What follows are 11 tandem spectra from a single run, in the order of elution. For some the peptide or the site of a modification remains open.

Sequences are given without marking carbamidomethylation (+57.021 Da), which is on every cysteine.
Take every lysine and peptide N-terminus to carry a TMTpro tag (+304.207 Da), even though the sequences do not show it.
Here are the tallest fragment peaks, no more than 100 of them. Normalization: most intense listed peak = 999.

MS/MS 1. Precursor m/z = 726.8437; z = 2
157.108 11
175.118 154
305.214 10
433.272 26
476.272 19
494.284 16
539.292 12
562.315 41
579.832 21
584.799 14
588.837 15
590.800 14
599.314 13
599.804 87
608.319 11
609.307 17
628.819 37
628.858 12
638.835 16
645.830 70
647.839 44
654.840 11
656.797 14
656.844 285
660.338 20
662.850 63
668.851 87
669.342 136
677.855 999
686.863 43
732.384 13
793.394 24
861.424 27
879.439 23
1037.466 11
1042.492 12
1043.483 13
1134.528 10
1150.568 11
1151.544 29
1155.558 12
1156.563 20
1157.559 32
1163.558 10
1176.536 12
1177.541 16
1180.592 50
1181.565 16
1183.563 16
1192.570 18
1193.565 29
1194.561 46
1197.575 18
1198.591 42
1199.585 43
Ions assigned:
677.855	parent-H3PO4++
175.118	y1
1180.592	b7-H3PO4
562.315	b2
861.424	b5-H3PO4
433.272	b1
793.394	y6-H3PO4
476.272	y3-H2O
494.284	y3
590.800	b7-H3PO4++
732.384	b4-H3PO4
157.108	y1-H2O
305.214	tag ion
Ranking:
- QES[Phospho]TEYRR (0.60)
- QEST[Phospho]EYRR (0.35)
Same sequence; the site is what is uncertain.

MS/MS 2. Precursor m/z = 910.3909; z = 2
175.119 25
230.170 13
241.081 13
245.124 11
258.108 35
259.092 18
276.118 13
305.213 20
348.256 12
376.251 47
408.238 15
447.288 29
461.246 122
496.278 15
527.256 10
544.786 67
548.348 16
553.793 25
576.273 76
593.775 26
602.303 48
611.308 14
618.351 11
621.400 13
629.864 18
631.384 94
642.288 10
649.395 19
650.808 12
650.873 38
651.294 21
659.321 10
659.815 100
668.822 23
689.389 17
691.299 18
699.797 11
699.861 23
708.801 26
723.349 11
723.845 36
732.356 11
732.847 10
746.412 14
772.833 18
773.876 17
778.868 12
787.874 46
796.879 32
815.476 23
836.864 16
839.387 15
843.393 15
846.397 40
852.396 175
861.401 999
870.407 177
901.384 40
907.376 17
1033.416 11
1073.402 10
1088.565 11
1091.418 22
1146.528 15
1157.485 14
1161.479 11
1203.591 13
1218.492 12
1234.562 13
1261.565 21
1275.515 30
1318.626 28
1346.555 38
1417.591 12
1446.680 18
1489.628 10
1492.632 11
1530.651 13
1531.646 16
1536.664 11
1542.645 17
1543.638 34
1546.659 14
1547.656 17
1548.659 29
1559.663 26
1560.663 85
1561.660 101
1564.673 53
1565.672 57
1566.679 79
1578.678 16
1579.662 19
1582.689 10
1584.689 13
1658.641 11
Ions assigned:
861.401	parent-H3PO4++
461.246	y4
576.273	y5
376.251	b1
901.384	parent-H2O++
1346.555	y15-H3PO4
1275.515	y14-H3PO4
447.288	b2
175.119	y1
1261.565	b12-H3PO4
305.213	tag ion
691.299	y6
689.389	b6
907.376	y8
1146.528	b11-H3PO4
746.412	b7
348.256	a1
1218.492	y13-H3PO4
1033.416	y10-H3PO4
618.351	b5
245.124	y2-NH3
1161.479	y12-H3PO4
Ranking:
- AAGGGAGS[Phospho]SEDDAQSR (0.90)
- AAGGGAGSS[Phospho]EDDAQSR (0.05)
Same sequence; the site is what is uncertain.

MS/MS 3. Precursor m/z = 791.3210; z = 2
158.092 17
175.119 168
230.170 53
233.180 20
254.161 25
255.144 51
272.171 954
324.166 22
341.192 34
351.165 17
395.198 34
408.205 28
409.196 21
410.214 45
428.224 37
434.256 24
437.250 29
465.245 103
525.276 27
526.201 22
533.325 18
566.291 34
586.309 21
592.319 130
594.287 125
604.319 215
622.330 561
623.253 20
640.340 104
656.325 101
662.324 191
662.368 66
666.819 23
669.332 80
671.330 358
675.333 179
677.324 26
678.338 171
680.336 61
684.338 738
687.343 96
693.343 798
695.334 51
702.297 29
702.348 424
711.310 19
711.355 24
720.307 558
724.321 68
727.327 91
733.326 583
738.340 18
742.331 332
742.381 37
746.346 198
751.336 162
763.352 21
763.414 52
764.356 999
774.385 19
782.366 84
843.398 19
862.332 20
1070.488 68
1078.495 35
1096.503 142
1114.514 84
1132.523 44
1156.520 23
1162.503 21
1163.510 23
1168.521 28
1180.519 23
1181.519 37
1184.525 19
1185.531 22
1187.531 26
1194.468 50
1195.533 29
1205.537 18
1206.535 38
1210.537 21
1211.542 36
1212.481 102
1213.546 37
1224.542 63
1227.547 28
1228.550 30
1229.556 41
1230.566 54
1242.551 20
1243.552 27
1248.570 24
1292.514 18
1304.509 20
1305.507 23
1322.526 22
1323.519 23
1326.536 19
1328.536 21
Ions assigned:
764.356	b4-H3PO4
272.171	y2
622.330	y6-H3PO4
720.307	y6
742.331	parent-H3PO4++
175.119	y1
594.287	b2
465.245	b1
1212.481	b8-H3PO4
255.144	y2-NH3
695.334	b3
428.224	y4-H3PO4
566.291	a2
341.192	y3-H3PO4
437.250	a1
702.297	y6-H2O
525.276	y5-H3PO4
677.324	b3-H2O
254.161	y2-H2O
526.201	y4
862.332	b4
623.253	y5
158.092	y1-NH3
Ranking:
- CETS[Phospho]PPSS[Phospho]PR (0.95)

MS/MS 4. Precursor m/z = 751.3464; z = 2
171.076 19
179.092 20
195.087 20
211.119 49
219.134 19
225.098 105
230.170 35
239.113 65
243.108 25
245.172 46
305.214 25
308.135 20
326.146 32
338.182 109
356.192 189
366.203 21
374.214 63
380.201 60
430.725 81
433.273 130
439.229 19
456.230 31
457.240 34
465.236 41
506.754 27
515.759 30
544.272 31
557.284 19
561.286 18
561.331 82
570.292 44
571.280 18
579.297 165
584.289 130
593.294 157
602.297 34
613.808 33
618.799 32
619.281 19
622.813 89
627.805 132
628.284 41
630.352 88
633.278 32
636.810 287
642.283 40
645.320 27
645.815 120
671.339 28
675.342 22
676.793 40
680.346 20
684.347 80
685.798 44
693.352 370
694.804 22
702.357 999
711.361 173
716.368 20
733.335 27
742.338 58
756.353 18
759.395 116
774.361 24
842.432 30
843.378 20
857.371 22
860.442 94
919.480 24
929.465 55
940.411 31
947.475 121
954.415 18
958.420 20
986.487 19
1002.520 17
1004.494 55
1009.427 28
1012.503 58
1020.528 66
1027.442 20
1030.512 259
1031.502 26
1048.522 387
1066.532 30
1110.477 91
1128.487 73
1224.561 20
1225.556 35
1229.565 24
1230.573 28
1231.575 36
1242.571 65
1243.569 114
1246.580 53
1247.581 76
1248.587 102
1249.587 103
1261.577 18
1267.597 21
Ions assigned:
702.357	parent-H3PO4++
1048.522	b7-H3PO4
636.810	b9-H3PO4++
356.192	y3
593.294	b8-H3PO4++
433.273	b1
947.475	b6-H3PO4
759.395	b4-H3PO4
338.182	y3-H2O
225.098	int HS
860.442	b5-H3PO4
630.352	b3-H3PO4
561.331	b2
1128.487	b7-H2O
239.113	int TH
742.338	parent-H2O++
211.119	int TH-CO
685.798	b9++
676.793	b9-H2O++
642.283	b8++
457.240	y4
633.278	b8-H2O++
326.146	int STH
544.272	y5
940.411	b5-H2O
645.320	y6
305.214	tag ion
774.361	y7
857.371	b4
1027.442	b6-H2O
843.378	y8-H3PO4
958.420	b5
308.135	int STH-H2O
439.229	y4-H2O
219.134	y2
756.353	y7-H2O
Ranking:
- QQS[Phospho]ETSTHSI (0.99)

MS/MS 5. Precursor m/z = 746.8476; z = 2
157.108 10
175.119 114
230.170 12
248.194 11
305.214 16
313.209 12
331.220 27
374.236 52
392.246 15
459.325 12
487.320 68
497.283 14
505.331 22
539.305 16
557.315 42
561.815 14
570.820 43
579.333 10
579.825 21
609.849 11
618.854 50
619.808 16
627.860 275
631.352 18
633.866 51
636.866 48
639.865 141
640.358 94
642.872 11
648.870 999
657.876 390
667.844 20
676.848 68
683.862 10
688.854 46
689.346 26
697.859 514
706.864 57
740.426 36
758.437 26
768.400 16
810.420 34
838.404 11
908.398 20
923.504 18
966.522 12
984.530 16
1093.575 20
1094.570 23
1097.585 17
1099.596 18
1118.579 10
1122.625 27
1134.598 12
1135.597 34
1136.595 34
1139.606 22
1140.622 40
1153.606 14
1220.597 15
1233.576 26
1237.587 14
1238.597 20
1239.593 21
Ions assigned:
697.859	parent-H3PO4++
175.119	y1
487.320	b2-H3PO4
557.315	y4
810.420	y7-H3PO4
331.220	y2
908.398	y7
923.504	y8-H3PO4
539.305	y4-H2O
305.214	tag ion
1220.597	b8-H3PO4
313.209	y2-H2O
838.404	b5-H3PO4
157.108	y1-H2O
Ranking:
- S[Phospho]LPSS[Phospho]PERR (0.80)
- S[Phospho]LPS[Phospho]SPERR (0.10)
- SLPS[Phospho]S[Phospho]PERR (0.05)
Same sequence; the site is what is uncertain.

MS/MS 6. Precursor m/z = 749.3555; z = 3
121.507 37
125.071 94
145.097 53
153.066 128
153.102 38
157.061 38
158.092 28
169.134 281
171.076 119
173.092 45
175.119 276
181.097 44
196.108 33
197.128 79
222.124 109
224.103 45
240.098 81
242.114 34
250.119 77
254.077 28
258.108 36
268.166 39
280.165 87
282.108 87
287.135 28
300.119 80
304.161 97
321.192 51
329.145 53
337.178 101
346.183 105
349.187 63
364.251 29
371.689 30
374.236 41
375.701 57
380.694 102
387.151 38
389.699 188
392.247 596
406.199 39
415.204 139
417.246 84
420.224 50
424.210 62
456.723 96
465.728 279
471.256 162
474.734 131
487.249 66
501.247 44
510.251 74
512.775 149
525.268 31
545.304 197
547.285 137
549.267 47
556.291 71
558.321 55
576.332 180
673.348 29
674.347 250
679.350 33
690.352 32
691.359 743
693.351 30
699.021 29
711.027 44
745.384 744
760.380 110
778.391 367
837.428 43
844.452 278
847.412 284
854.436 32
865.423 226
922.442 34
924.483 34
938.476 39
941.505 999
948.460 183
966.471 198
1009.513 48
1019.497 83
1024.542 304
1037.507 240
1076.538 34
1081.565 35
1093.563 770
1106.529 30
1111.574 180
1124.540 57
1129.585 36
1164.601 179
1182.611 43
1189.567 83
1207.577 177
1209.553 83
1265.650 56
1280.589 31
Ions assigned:
941.505	y8
745.384	y6
691.359	b4
392.247	b1
778.391	b5
1024.542	y9-H3PO4
847.412	b6-H2O
169.134	int PV-CO
844.452	y7
175.119	y1
674.347	y5
1037.507	b8
865.423	b6
966.471	b7
545.304	y4
948.460	b7-H2O
1111.574	y10-H3PO4
576.332	b3
1207.577	b10-H3PO4
471.256	y8++
512.775	y9-H3PO4++
760.380	b5-H2O
304.161	y2
282.108	int PSD-H2O
417.246	y3
1019.497	b8-H2O
1209.553	y10
240.098	int EQ-H2O
300.119	int PSD
197.128	int PV
556.291	y10-H3PO4++
1124.540	b9
558.321	b3-H2O
145.097	int TA-CO
329.145	int AEQ
1009.513	a8
173.092	int TA
837.428	a6
1182.611	y11-H3PO4
938.476	a7
268.166	int PVA
387.151	int PSDS
258.108	int EQ
924.483	y8-NH3
1280.589	y11
525.268	int PVAEQ
1106.529	b9-H2O
673.348	b4-H2O
364.251	a1
158.092	y1-NH3
287.135	y2-NH3
Ranking:
- SPSDSSTAST[Phospho]PVAEQIER (0.99)

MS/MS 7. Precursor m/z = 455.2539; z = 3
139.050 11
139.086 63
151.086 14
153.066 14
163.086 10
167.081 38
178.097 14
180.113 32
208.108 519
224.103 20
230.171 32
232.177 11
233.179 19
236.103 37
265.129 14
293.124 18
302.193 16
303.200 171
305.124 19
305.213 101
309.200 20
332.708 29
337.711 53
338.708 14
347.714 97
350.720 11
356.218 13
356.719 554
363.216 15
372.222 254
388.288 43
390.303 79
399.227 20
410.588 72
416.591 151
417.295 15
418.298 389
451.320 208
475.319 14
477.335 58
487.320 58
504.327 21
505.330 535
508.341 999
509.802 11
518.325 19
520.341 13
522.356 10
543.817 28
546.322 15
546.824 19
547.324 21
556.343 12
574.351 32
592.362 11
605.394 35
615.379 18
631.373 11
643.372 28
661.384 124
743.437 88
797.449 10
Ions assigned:
508.341	y2
505.330	b2
418.298	b1
451.320	y1
303.200	y3++
661.384	b4-H3PO4
305.213	tag ion
390.303	a1
487.320	b2-H2O
477.335	a2
337.711	y4-H3PO4++
605.394	y3
574.351	b3-H2O
592.362	b3
Ranking:
- LSSS[Phospho]PGK (0.99)

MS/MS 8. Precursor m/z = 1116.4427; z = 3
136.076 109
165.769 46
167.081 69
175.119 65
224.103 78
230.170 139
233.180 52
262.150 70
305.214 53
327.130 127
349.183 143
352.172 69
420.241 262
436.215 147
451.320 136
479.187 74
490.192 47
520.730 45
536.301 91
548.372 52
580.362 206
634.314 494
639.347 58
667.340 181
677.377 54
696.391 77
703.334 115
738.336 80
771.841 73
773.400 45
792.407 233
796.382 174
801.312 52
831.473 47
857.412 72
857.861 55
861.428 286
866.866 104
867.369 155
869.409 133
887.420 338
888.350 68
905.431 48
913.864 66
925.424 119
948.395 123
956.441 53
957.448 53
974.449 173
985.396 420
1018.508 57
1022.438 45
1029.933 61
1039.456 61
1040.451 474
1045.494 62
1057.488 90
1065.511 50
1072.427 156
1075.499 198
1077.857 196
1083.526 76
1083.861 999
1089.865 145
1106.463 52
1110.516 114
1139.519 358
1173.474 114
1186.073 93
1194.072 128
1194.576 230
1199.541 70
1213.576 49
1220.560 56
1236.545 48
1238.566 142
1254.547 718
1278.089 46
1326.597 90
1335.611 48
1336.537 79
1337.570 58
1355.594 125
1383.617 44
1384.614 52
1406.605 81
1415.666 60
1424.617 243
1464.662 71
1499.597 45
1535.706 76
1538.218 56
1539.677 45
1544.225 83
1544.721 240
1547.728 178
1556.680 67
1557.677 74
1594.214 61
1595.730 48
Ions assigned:
1254.547	b9
634.314	y6
1040.451	b7
985.396	y9
1139.519	b8
887.420	y9-H3PO4
1424.617	b11-H3PO4
1075.499	y11-H3PO4
667.340	b4
796.382	b5
974.449	y10-H3PO4
1072.427	y10
436.215	y4
349.183	y3
1238.566	y12-H3PO4
327.130	int PGGD
1355.594	b10
925.424	b6
703.334	y7-H3PO4
1173.474	y11
136.076	immonium Y
536.301	b3
1336.537	y12
262.150	y2
352.172	y7-H3PO4++
888.350	y8
175.119	y1
1337.570	b10-H2O
639.347	a4
305.214	tag ion
801.312	y7
1236.545	b9-H2O
490.192	int PGGDY
1022.438	b7-H2O
1499.597	y13
Ranking:
- SGSMEEDVDTS[Phospho]PGGDYYTSPSS[Phospho]PTSSSR (0.98)

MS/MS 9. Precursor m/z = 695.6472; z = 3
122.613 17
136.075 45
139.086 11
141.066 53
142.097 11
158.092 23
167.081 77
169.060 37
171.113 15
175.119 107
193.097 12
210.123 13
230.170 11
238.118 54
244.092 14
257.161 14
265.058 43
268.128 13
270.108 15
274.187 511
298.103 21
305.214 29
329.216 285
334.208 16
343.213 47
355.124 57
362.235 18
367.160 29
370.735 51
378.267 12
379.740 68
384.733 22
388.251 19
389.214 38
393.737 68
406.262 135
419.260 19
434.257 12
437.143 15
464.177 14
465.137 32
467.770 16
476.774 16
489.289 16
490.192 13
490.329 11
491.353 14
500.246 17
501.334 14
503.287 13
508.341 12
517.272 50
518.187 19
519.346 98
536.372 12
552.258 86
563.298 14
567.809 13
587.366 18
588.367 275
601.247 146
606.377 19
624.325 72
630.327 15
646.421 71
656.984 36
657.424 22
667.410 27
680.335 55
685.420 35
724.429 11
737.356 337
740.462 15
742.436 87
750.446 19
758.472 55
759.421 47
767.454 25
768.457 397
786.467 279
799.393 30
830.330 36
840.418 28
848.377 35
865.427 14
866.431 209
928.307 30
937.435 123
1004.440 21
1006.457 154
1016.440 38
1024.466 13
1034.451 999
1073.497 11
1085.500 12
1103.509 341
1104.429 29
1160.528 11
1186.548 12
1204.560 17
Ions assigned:
274.187	y2
1103.509	y10-H3PO4
737.356	y6
786.467	b5-H3PO4
588.367	b3-H3PO4
866.431	b5-H2O
1006.457	y9-H3PO4
601.247	y10++
406.262	b1
937.435	y8
175.119	y1
519.346	b2
552.258	y10-H3PO4++
680.335	y5
517.272	y4
136.075	immonium Y
265.058	int S[Phospho]P
389.214	y3
685.420	b4-H3PO4
465.137	int PS[Phospho]AE
305.214	tag ion
1104.429	y9
158.092	y1-NH3
1204.560	y11-H3PO4
500.246	y4-NH3
437.143	int TPS[Phospho]A
257.161	y2-NH3
501.334	b2-H2O
491.353	a2
244.092	int QD
464.177	int GYQD
378.267	a1
Ranking:
- TLS[Phospho]PTPS[Phospho]AEGYQDVR (0.98)

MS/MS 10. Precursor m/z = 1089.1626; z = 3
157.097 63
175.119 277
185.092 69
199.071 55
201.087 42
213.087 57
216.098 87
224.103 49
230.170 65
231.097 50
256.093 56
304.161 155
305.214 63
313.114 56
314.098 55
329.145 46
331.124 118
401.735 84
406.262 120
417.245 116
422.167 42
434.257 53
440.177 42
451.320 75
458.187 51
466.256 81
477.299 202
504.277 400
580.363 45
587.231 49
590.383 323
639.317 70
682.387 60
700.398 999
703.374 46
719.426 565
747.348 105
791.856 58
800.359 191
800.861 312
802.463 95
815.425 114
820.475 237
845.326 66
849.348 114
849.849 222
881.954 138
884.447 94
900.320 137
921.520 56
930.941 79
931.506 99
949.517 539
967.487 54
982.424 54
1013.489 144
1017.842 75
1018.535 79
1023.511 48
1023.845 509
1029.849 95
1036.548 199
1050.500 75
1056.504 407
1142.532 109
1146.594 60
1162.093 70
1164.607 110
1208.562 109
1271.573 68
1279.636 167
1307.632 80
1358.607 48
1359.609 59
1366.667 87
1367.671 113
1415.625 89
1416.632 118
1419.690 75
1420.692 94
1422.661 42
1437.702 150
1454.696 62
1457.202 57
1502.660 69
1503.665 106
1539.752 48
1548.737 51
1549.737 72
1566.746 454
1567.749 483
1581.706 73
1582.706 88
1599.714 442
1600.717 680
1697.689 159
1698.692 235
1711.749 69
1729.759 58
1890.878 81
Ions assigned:
1056.504	parent-H3PO4+++
881.954	b10-H3PO4++
406.262	a1
1208.562	y8-H3PO4
747.348	b4-H3PO4
1890.878	y14-H3PO4
1307.632	y9-H3PO4
930.941	b10++
451.320	y1
639.317	b5++
1162.093	y15-H3PO4++
845.326	b4
305.214	tag ion
967.487	y5
434.257	b1
703.374	b7-H3PO4++
580.363	y2
1422.661	y10-H3PO4
Ranking:
- ES[Phospho]EDKPEIEDVGS[Phospho]DEEEEK (0.90)

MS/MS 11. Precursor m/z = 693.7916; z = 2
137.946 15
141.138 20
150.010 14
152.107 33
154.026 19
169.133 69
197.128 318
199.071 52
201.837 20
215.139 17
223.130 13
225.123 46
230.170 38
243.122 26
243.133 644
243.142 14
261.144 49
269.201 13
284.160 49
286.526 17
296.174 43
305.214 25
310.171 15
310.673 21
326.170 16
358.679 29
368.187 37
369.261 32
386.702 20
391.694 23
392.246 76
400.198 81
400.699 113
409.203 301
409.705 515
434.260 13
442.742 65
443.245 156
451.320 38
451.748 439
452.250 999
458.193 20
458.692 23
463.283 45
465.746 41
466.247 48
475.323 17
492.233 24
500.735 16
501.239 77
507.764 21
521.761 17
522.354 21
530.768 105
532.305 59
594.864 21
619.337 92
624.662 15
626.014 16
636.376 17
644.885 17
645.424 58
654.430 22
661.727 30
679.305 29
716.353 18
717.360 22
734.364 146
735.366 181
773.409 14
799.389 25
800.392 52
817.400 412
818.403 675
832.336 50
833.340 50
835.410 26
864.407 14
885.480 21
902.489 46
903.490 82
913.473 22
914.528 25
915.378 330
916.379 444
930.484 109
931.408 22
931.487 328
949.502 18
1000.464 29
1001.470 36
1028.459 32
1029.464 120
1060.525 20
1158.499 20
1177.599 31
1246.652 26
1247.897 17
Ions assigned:
243.133	y2-H2O
915.378	b6-H3PO4
734.364	b5-H3PO4
619.337	b4-H3PO4
392.246	b1
532.305	b3-H3PO4
833.340	b5 iso1
832.336	b5
261.144	y2
463.283	b2
1028.459	b7-H3PO4
305.214	tag ion
Ranking:
- SAS[Phospho]SDT[Phospho]IEL (0.85)
- SASS[Phospho]DT[Phospho]IEL (0.15)
Same sequence; the site is what is uncertain.

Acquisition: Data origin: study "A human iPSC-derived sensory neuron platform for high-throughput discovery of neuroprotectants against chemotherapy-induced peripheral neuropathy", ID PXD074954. Species of origin: Homo sapiens. The study builds a human iPSC-derived sensory neuron model of paclitaxel-induced axon degeneration and screens kinase inhibitors for neuroprotection, identifying STE20 kinases (MAP4K4, MINK1, TNIK) as targets. This dataset holds the 24 high-pH reversed-phase fractions of one TMTpro 18plex phosphoproteome multiplex, in which the compared conditions are mixed within each run. Recorded for this sample: run type: fraction series; extract: Fe-NTA phosphopeptide enrichment; fraction: 17. Digestion was done with trypsin. The spectra come from Orbitrap Ascend, and fragmentation was by HCD.